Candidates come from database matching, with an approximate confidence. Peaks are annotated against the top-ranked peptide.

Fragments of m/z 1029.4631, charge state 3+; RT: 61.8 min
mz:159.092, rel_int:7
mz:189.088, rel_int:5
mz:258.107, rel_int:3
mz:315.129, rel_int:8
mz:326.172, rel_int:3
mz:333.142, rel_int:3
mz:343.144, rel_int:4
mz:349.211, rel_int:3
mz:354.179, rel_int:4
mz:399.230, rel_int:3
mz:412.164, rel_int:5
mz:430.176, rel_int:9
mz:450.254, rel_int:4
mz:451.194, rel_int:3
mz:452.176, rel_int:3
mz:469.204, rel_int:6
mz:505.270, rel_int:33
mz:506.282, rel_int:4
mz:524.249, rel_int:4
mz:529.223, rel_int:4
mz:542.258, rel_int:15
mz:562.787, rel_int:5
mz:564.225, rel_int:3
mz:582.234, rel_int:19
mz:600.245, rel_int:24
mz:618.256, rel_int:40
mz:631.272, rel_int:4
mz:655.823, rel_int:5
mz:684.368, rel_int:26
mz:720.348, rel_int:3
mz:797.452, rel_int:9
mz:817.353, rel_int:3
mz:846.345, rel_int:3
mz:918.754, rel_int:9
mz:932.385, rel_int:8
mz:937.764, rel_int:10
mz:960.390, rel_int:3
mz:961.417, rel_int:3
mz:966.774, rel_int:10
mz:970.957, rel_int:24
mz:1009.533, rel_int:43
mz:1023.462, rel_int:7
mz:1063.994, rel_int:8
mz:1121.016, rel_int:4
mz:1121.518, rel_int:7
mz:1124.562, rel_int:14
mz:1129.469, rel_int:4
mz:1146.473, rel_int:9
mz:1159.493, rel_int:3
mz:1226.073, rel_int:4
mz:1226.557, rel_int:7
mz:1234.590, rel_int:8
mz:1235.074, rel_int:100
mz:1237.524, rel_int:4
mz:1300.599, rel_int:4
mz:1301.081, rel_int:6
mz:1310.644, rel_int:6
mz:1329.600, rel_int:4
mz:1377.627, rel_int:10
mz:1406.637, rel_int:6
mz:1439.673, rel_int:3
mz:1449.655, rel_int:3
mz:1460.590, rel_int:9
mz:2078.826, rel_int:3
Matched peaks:
159.092: immonium W
189.088: b2
258.107: b3-18
315.129: b4-18
326.172: internal PDL
333.142: b4
343.144: internal PMN
349.211: y3
399.230: y7^2
450.254: y4
469.204: b6-18
505.270: y9^2
529.223: internal PMNW
562.787: y10^2
600.245: b7-18
618.256: b7
631.272: internal PQFEE
655.823: y11^2
684.368: y6
720.348: y12^2
797.452: y7
817.353: internal PQFEEW
846.345: b9
937.764: y24^3
960.390: b10
966.774: y25^3
970.957: y16^2
1009.533: y9
1023.462: p-18^3
1063.994: y17^2
1121.016: y18^2
1121.518: y18^2 13C
1124.562: y10
1146.473: b11
1226.073: y20-18^2
1226.557: y20-17^2
1235.074: y20^2
1300.599: y21^2
1310.644: y11
1377.627: y23^2
1439.673: y12
1449.655: y25^2
Interpretation: STSGPGMPMNWPQFEEWN[+0.9840]PDLPHTTTK, 99%
Modified residues: deamidation on N18
Calculated monoisotopic mass: 3085.3586 Da
Bond coverage: 16 of 26
Protein match: Protein kinase C and casein kinase substrate in neurons protein 1 (PACSIN1, Q9BY11)
Taxon: Homo sapiens
Order not fixed by the main ion series: S1-T2, P5-G6, P8-M9, P12-E15, P19-D20, P22-H23, T25-K27

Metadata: Sample: Homo sapiens. Enzyme: trypsin. Fragmentation | HCD.